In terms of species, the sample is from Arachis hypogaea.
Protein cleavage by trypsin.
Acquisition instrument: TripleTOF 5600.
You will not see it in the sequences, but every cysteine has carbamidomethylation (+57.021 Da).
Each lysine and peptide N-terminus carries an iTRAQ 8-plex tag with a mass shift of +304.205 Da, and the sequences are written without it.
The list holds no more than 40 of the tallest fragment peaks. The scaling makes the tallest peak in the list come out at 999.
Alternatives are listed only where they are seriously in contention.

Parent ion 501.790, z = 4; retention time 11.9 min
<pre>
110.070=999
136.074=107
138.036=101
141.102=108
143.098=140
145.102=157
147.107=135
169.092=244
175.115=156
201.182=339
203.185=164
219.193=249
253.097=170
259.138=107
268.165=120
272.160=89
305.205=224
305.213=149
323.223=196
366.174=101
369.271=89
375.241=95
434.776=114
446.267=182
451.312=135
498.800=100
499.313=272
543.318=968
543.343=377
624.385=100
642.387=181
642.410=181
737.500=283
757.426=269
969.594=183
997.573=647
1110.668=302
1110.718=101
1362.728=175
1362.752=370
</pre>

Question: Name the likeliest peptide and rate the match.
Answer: KMEIHDVPAVTR (confidence 99%)

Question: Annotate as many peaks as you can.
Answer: imm(H) at 110.070, y1 at 175.115, y2-NH3 at 259.138, VPA internal at 268.165, y5++ at 272.160, IHD internal at 366.174, b2++ at 434.776, y4 at 446.267, y5 at 543.318, y6-H2O at 624.385, y6 at 642.387, b1 at 737.500, a3 at 969.594, b3 at 997.573, b4 at 1110.668, b6 at 1362.752

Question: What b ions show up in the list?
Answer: b1, b2, b3, b4 and b6.